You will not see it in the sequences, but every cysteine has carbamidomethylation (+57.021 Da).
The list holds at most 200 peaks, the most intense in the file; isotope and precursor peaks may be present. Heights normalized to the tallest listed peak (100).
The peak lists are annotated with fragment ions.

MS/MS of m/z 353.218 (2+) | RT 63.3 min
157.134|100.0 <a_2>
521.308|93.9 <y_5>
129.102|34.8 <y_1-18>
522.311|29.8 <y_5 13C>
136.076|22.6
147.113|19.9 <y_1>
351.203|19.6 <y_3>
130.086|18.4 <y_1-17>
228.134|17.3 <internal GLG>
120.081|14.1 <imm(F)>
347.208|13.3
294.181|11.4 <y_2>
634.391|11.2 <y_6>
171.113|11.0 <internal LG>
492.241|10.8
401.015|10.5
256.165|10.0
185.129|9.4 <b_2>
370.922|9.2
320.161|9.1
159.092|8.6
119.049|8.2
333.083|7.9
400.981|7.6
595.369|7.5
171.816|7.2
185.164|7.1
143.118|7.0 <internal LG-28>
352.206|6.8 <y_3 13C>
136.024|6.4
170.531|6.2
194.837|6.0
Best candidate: ALGLGFK
Assignment confidence: confident
Modifications: none
Elemental formula: C34H56N8O8
Calculated monoisotopic mass: 704.4221 Da
Intensity explained: 72%
Backbone bonds with an ion: 5 of 6
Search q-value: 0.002
Precursor neutral mass: 704.421 Da

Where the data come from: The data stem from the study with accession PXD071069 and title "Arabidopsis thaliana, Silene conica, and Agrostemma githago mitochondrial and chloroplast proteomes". Sample conditions: organism: Arabidopsis thaliana; strain: Col-0; material: purified chloroplasts from rosette leaves; time: about 9 weeks after sowing; medium: potting mix, short day (10 h light); extract: PreOmics iST lysis, S-trap tryptic digest. Enzyme used for proteolysis: trypsin. Tandem mass spectra were obtained on Q Exactive HF by means of HCD fragmentation.